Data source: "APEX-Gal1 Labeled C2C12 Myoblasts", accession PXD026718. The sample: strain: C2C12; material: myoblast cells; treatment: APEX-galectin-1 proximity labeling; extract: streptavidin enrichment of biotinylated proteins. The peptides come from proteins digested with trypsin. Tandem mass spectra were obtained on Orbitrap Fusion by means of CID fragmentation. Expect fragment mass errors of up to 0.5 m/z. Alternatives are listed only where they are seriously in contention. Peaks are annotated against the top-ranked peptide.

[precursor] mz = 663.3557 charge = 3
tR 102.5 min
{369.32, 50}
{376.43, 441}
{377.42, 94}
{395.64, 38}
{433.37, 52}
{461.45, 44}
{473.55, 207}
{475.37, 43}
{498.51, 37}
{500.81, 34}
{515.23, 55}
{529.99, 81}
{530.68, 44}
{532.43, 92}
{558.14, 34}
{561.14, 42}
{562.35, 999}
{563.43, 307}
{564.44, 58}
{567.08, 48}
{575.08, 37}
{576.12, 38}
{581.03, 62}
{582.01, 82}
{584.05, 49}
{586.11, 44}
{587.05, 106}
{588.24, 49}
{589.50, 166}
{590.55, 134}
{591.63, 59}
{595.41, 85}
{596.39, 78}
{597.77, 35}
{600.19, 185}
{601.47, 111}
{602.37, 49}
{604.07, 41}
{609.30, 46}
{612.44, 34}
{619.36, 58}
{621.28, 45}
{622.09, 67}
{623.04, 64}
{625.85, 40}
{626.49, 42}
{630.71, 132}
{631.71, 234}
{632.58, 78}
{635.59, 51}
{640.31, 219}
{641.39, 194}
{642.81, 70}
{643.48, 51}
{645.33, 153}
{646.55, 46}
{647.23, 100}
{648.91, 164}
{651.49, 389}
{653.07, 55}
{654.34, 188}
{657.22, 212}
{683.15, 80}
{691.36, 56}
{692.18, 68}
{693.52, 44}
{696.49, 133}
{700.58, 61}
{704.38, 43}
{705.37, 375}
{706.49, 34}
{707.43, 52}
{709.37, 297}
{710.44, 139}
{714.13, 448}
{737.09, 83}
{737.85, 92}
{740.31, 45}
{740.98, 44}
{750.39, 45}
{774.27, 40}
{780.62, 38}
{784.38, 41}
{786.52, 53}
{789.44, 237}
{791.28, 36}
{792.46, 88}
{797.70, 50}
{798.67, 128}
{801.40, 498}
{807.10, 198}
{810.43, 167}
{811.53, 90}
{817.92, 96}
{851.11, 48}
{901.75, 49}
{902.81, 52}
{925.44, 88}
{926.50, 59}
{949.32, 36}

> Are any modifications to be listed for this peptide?
Yes, this peptide carries a TMT 6/10/11-plex tag on K5 and a TMT 6/10/11-plex tag on K12.

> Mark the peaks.
y1 +K[TMT6plex] = 376.43, y2 +W = 562.35, y3 +F = 709.37, y4 +T = 810.43, y5 +D = 925.44, b5 = 786.52, b7^2 +YN = 532.43, b9^2 +DT = 640.31, b10^2 +F = 714.13, b11^2 +W = 807.10, y4-18 = 792.46, y1 M+1 = 377.42, y2 M+1 = 563.43, y3 M+1 = 710.44, y4 M+1 = 811.53, y5 M+1 = 926.50

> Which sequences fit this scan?
IADEK[TMT6plex]YNDTFWK[TMT6plex]
Estimated confidence: very high